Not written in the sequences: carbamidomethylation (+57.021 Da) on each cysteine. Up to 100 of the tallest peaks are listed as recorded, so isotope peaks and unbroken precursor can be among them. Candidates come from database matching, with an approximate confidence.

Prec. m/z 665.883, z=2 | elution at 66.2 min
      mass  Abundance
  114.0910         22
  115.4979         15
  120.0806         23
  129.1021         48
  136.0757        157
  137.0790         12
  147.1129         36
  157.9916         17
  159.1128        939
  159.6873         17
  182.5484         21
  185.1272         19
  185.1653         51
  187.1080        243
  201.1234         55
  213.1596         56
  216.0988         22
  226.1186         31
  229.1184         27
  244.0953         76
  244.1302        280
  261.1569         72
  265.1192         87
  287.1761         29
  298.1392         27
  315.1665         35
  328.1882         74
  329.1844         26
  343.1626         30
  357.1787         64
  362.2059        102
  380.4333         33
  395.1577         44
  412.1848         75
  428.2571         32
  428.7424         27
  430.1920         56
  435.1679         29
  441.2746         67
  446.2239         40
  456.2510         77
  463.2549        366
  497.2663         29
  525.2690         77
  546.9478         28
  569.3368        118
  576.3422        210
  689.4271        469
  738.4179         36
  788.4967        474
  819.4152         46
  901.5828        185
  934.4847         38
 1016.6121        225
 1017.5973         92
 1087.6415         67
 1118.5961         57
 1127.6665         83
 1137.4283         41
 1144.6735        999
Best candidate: SVGADIVLITTNK
Probability: 99%
Modified residues: none | Formula: C58H103N15O20 | Cleavages seen: 11 of 12 | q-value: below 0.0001 | Order taken from the database: S1-V2
Assignments:
y1 147.1129
y2 261.1569
y3 362.2059
y4 463.2549
y5 576.3422
y6 689.4271
y7 788.4967
y8 901.5828
y9 1016.6121
y10 1087.6415
y11 1144.6735
b2 187.1080
b3 244.1302
b4 315.1665
b5 430.1920
y1-H2O 129.1021
y4-NH3 446.2239
b3-H2O 226.1186
b5-H2O 412.1848
b6-H2O 525.2690
a2 159.1128
a4 287.1761
int(IV-CO) 185.1653
int(DI-CO) 201.1234
int(IV) 213.1596
int(TN) 216.0988
int(DI) 229.1184
int(GAD) 244.0953
int(DIV) 328.1882
int(VGAD) 343.1626
int(GADI) 357.1787
int(DIVL) 441.2746

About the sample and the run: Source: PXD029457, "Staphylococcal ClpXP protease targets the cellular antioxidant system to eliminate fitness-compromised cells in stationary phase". Organism(s): Staphylococcus aureus. Digested with trypsin. Acquisition instrument: Orbitrap Fusion Lumos.